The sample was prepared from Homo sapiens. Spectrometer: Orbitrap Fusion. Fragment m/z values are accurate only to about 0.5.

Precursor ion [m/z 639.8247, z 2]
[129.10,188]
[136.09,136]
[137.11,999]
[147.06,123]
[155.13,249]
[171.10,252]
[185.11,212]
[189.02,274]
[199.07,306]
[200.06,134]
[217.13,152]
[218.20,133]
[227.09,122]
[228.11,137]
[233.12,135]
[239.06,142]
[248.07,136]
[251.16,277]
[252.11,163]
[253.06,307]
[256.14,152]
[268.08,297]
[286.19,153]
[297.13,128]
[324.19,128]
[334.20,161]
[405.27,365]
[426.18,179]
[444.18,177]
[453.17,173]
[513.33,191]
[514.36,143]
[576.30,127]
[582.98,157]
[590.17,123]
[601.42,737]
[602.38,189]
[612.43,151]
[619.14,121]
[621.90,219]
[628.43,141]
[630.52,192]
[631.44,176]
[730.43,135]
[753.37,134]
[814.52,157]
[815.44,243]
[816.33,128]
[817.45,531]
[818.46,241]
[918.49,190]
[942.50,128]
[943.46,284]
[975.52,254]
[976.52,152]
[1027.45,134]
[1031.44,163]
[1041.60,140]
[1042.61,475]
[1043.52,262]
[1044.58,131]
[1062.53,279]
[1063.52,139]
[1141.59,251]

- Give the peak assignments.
  155.13 [y1], 268.08 [y2], 405.27 [y3], 601.42 [y5], 730.43 [y6], 817.45 [y7], 918.49 [y8], 975.52 [y9], 1062.53 [y10], 217.13 [b2], 137.11 [y1-H2O], 251.16 [y2-NH3], 199.07 [b2-H2O], 286.19 [b3-H2O], 444.18 [b5-H2O], 189.02 [a2], 602.38 [y5 isotope], 818.46 [y7 isotope], 976.52 [y9 isotope], 1063.52 [y10 isotope]

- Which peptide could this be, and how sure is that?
  ESSGTSEPVHLK(+8) (confidence 0.99)